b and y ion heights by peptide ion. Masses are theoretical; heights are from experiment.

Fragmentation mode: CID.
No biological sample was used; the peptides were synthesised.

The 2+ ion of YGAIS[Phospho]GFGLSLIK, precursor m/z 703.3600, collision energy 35
m/z = 221.092 | abundance = 27 | annotation = b2
m/z = 260.197 | abundance = 11 | annotation = y2
m/z = 292.129 | abundance = 49 | annotation = b3
m/z = 315.713 | abundance = 5 | annotation = y6++
m/z = 373.281 | abundance = 18 | annotation = y3
m/z = 389.247 | abundance = 5 | annotation = y7++
m/z = 405.213 | abundance = 17 | annotation = b4
m/z = 417.758 | abundance = 5 | annotation = y8++
m/z = 460.313 | abundance = 63 | annotation = y4
m/z = 501.257 | abundance = 4 | annotation = y9++
m/z = 557.799 | abundance = 9 | annotation = y10++
m/z = 572.212 | abundance = 30 | annotation = b5
m/z = 573.397 | abundance = 32 | annotation = y5
m/z = 593.318 | abundance = 15 | annotation = y11++
m/z = 621.828 | abundance = 8 | annotation = y12++
m/z = 629.233 | abundance = 4 | annotation = b6
m/z = 630.419 | abundance = 100 | annotation = y6
m/z = 776.302 | abundance = 5 | annotation = b7
m/z = 777.487 | abundance = 16 | annotation = y7
m/z = 833.323 | abundance = 2 | annotation = b8
m/z = 834.508 | abundance = 55 | annotation = y8
m/z = 946.407 | abundance = 6 | annotation = b9
m/z = 1001.507 | abundance = 87 | annotation = y9
m/z = 1033.439 | abundance = 3 | annotation = b10
m/z = 1114.591 | abundance = 15 | annotation = y10
m/z = 1146.523 | abundance = 8 | annotation = b11
m/z = 1185.628 | abundance = 4 | annotation = y11
m/z = 1242.649 | abundance = 3 | annotation = y12
m/z = 1259.607 | abundance = 13 | annotation = b12

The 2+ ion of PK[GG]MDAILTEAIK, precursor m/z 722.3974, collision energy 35
m/z = 260.197 | abundance = 9 | annotation = y2
m/z = 331.234 | abundance = 16 | annotation = y3
m/z = 337.708 | abundance = 2 | annotation = y6++
m/z = 340.198 | abundance = 27 | annotation = b2
m/z = 385.697 | abundance = 3 | annotation = b6++
m/z = 429.768 | abundance = 1 | annotation = y8++
m/z = 442.239 | abundance = 14 | annotation = b7++
m/z = 460.277 | abundance = 12 | annotation = y4
m/z = 471.238 | abundance = 20 | annotation = b3
m/z = 487.282 | abundance = 3 | annotation = y9++
m/z = 492.763 | abundance = 16 | annotation = b8++
m/z = 552.802 | abundance = 1 | annotation = y10++
m/z = 557.284 | abundance = 14 | annotation = b9++
m/z = 561.324 | abundance = 25 | annotation = y5
m/z = 586.265 | abundance = 29 | annotation = b4
m/z = 592.803 | abundance = 19 | annotation = b10++
m/z = 649.345 | abundance = 8 | annotation = b11++
m/z = 657.302 | abundance = 25 | annotation = b5
m/z = 673.871 | abundance = 31 | annotation = y11++
m/z = 674.408 | abundance = 45 | annotation = y6
m/z = 770.387 | abundance = 57 | annotation = b6
m/z = 787.492 | abundance = 18 | annotation = y7
m/z = 858.529 | abundance = 38 | annotation = y8
m/z = 883.471 | abundance = 48 | annotation = b7
m/z = 973.556 | abundance = 52 | annotation = y9
m/z = 984.518 | abundance = 15 | annotation = b8
m/z = 1104.597 | abundance = 100 | annotation = y10
m/z = 1113.561 | abundance = 17 | annotation = b9
m/z = 1184.598 | abundance = 37 | annotation = b10
m/z = 1297.682 | abundance = 26 | annotation = b11
m/z = 1346.735 | abundance = 5 | annotation = y11

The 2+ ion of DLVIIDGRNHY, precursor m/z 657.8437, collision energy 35
m/z = 229.118 | abundance = 38 | annotation = b2
m/z = 319.140 | abundance = 4 | annotation = y2
m/z = 323.656 | abundance = 2 | annotation = y5++
m/z = 328.187 | abundance = 70 | annotation = b3
m/z = 381.170 | abundance = 4 | annotation = y6++
m/z = 433.183 | abundance = 3 | annotation = y3
m/z = 437.712 | abundance = 13 | annotation = y7++
m/z = 441.271 | abundance = 39 | annotation = b4
m/z = 494.254 | abundance = 39 | annotation = y8++
m/z = 498.777 | abundance = 11 | annotation = b9++
m/z = 543.788 | abundance = 41 | annotation = y9++
m/z = 554.355 | abundance = 11 | annotation = b5
m/z = 567.307 | abundance = 39 | annotation = b10++
m/z = 589.284 | abundance = 8 | annotation = y4
m/z = 600.330 | abundance = 37 | annotation = y10++
m/z = 646.306 | abundance = 50 | annotation = y5
m/z = 669.382 | abundance = 5 | annotation = b6
m/z = 726.403 | abundance = 3 | annotation = b7
m/z = 761.333 | abundance = 82 | annotation = y6
m/z = 874.417 | abundance = 100 | annotation = y7
m/z = 882.504 | abundance = 9 | annotation = b8
m/z = 987.501 | abundance = 60 | annotation = y8
m/z = 996.547 | abundance = 18 | annotation = b9
m/z = 1086.569 | abundance = 9 | annotation = y9
m/z = 1133.606 | abundance = 3 | annotation = b10

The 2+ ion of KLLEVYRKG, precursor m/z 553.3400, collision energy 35
m/z = 204.134 | abundance = 3 | annotation = y2
m/z = 242.186 | abundance = 15 | annotation = b2
m/z = 311.687 | abundance = 2 | annotation = y5++
m/z = 355.270 | abundance = 15 | annotation = b3
m/z = 360.235 | abundance = 7 | annotation = y3
m/z = 373.726 | abundance = 2 | annotation = b6++
m/z = 376.208 | abundance = 3 | annotation = y6++
m/z = 432.751 | abundance = 23 | annotation = y7++
m/z = 451.777 | abundance = 5 | annotation = b7++
m/z = 484.313 | abundance = 8 | annotation = b4
m/z = 489.293 | abundance = 54 | annotation = y8++
m/z = 515.824 | abundance = 100 | annotation = b8++
m/z = 523.299 | abundance = 61 | annotation = y4
m/z = 583.381 | abundance = 10 | annotation = b5
m/z = 622.367 | abundance = 41 | annotation = y5
m/z = 746.445 | abundance = 3 | annotation = b6
m/z = 751.410 | abundance = 57 | annotation = y6
m/z = 864.494 | abundance = 92 | annotation = y7
m/z = 902.546 | abundance = 13 | annotation = b7
m/z = 977.578 | abundance = 43 | annotation = y8

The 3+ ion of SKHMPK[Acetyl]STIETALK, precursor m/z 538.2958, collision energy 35
m/z = 216.134 | abundance = 3 | annotation = b2
m/z = 242.620 | abundance = 1 | annotation = b4++
m/z = 260.197 | abundance = 3 | annotation = y2
m/z = 331.234 | abundance = 2 | annotation = y3
m/z = 337.708 | abundance = 6 | annotation = y6++
m/z = 353.193 | abundance = 2 | annotation = b3
m/z = 376.200 | abundance = 29 | annotation = b6++
m/z = 388.232 | abundance = 4 | annotation = y7++
m/z = 419.716 | abundance = 10 | annotation = b7++
m/z = 431.748 | abundance = 2 | annotation = y8++
m/z = 432.282 | abundance = 15 | annotation = y4
m/z = 470.239 | abundance = 14 | annotation = b8++
m/z = 484.234 | abundance = 26 | annotation = b4
m/z = 516.800 | abundance = 4 | annotation = y9++
m/z = 526.781 | abundance = 100 | annotation = b9++
m/z = 561.324 | abundance = 27 | annotation = y5
m/z = 565.327 | abundance = 63 | annotation = y10++
m/z = 581.286 | abundance = 1 | annotation = b5
m/z = 591.303 | abundance = 8 | annotation = b10++
m/z = 630.847 | abundance = 15 | annotation = y11++
m/z = 641.827 | abundance = 4 | annotation = b11++
m/z = 674.408 | abundance = 27 | annotation = y6
m/z = 677.345 | abundance = 14 | annotation = b12++
m/z = 699.376 | abundance = 21 | annotation = y12++
m/z = 733.887 | abundance = 15 | annotation = b13++
m/z = 751.392 | abundance = 8 | annotation = b6
m/z = 763.424 | abundance = 2 | annotation = y13++
m/z = 775.456 | abundance = 20 | annotation = y7
m/z = 838.424 | abundance = 3 | annotation = b7
m/z = 862.488 | abundance = 33 | annotation = y8
m/z = 939.472 | abundance = 4 | annotation = b8
m/z = 1032.594 | abundance = 2 | annotation = y9
m/z = 1129.646 | abundance = 2 | annotation = y10